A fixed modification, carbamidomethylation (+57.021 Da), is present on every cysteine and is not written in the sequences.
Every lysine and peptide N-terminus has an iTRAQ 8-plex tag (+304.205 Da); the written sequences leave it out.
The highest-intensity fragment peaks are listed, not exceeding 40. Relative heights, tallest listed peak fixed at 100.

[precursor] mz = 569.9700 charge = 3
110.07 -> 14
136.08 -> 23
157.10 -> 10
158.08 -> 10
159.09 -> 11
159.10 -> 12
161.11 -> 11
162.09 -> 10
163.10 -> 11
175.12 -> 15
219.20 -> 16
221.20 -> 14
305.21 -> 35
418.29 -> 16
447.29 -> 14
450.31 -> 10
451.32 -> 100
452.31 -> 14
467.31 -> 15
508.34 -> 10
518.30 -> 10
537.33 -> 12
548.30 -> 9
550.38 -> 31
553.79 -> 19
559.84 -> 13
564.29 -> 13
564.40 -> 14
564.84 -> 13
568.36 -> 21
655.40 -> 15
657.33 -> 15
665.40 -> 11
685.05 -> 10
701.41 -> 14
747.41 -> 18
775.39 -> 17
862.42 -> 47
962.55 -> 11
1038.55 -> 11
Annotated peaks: imm W (159.09), y1 (175.12), tag ion (305.21), b2 (447.29), y4 (518.30), precursor-NH3^3 (564.29), b4 (747.41), y6 (775.39), y7 (862.42)
Sequence: AAWNVSQEETLR, probability 0.99
Modified residues: only the fixed ones
Molecular formula: C67[13C]7H118N21[15N]O24
Precursor error: -0.7 ppm
Intensity explained: 26%
Cleavages seen: 6 of 11
Protein: CSC1/OSCA1-like N-terminal transmembrane domain-containing protein (PTTT1_LOCUS23289, A0A8J9SW76)
Residues: 72-83
Species: Phaeodactylum tricornutum
Precursor neutral mass: 1706.888 Da
Stretches of unproven order: A1-A2, W3-N4, Q7-E8, E9-L11

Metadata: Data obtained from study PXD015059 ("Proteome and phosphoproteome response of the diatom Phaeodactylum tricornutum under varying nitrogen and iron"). The analysed material came from Phaeodactylum tricornutum. The sample was digested using trypsin. For these measurements the instrument was LTQ Orbitrap Velos.